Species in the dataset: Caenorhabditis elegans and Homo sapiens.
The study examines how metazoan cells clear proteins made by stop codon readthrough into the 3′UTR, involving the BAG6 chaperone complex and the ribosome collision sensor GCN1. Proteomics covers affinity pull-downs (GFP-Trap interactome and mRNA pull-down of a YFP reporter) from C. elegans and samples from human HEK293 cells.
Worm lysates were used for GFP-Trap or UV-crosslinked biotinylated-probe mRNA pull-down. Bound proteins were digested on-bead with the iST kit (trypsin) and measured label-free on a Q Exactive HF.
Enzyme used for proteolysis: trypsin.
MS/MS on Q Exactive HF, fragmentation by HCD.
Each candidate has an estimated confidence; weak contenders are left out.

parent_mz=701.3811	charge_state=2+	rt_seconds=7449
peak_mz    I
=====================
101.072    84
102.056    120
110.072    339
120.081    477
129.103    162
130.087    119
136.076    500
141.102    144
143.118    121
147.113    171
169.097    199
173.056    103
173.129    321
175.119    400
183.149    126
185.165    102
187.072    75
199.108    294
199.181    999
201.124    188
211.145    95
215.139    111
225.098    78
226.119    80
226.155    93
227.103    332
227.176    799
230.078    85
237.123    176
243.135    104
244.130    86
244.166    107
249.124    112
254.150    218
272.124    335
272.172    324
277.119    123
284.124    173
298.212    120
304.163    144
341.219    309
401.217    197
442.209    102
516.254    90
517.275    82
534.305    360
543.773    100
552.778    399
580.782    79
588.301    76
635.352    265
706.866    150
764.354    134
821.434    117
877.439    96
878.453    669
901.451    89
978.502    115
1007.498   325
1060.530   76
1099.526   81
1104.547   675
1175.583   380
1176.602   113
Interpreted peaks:
175.12  y1 +R
534.31  y4 +PYV
635.35  y5 +T
821.43  y6 +W
878.45  y7 +G
1007.50  y8 +E
1104.55  y9 +P
552.78  y9^2+
1175.58  y10 +A
588.30  y10^2+
227.18  b2 +II
298.21  b3 +A
517.28  y4-NH3
543.77  y9-H2O^2+
199.18  a2
141.10  int AP-CO
169.10  int AP
187.07  int EG
199.11  int TP
227.10  int PE
284.12  int PEG
442.21  int GWTP
102.06  imm E
136.08  imm Y
Sequences that fit:
1. IIAPEGWTPYVR, 0.99
Modifications: none
Theoretical neutral mass: 1400.7452 Da
Precursor error: +1.7 ppm
Protein's organism: Caenorhabditis elegans
Precursor neutral mass: 1400.748 Da
Stretches of unproven order: P9-V11